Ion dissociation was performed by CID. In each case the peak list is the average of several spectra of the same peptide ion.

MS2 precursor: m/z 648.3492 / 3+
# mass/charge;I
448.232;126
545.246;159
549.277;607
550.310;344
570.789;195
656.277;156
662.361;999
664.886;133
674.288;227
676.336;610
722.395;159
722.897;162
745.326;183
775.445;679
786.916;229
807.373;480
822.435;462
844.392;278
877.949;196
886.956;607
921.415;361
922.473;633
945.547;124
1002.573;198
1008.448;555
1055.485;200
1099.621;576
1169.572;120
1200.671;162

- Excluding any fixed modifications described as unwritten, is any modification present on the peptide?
  No, none to report.

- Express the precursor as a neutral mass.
  Multiplying (m/z − 1.00728) by 3 gives a neutral mass of 1942.026 Da.

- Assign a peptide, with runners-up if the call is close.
  VAEAEDKTPGGLLLTETAK
How sure: very high
Other contenders: none close

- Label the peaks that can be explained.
  448.232 (y4), 549.277 (y5), 550.310 (y11²⁺), 662.361 (y6), 664.886 (y13²⁺), 722.395 (y14²⁺), 722.897 (y14²⁺+i), 775.445 (y7), 786.916 (y15²⁺), 822.435 (y16²⁺), 844.392 (b8), 877.949 (y17-H2O²⁺), 886.956 (y17²⁺), 922.473 (y18²⁺), 945.547 (y9), 1002.573 (y10), 1055.485 (b11), 1099.621 (y11), 1200.671 (y12)

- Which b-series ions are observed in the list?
  b8 and b11.